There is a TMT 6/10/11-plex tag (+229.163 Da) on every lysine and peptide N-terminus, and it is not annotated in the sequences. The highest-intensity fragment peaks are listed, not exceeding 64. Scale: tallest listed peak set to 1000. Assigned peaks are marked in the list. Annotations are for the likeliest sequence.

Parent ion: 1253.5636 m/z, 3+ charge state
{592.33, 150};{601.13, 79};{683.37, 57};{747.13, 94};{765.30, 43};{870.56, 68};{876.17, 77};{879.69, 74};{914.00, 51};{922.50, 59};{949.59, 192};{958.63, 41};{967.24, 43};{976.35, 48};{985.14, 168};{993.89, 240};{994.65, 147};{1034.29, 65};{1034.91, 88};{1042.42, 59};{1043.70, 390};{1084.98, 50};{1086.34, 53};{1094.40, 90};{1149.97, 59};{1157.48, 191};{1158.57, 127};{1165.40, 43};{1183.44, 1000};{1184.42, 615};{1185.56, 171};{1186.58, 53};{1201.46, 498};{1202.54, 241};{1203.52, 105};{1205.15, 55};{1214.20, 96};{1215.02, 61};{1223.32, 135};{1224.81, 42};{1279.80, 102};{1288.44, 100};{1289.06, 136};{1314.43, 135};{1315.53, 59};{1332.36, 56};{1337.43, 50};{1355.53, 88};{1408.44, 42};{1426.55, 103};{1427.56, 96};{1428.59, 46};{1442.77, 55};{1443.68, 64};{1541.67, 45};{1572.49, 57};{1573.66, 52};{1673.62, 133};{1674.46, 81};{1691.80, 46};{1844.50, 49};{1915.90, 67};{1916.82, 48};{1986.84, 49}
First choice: unknown
Measured neutral mass: 3757.669 Da

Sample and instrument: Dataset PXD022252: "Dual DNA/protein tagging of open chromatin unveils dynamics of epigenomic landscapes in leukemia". Organism: Homo sapiens. The sample: material: nuclear lysate; extract: streptavidin enrichment of biotin-tagged chromatin proteins. Proteins were cut into peptides with trypsin. MS instrument: LTQ Orbitrap | fragmentation: CID. The fragment scans are low resolution (about ±0.5 m/z).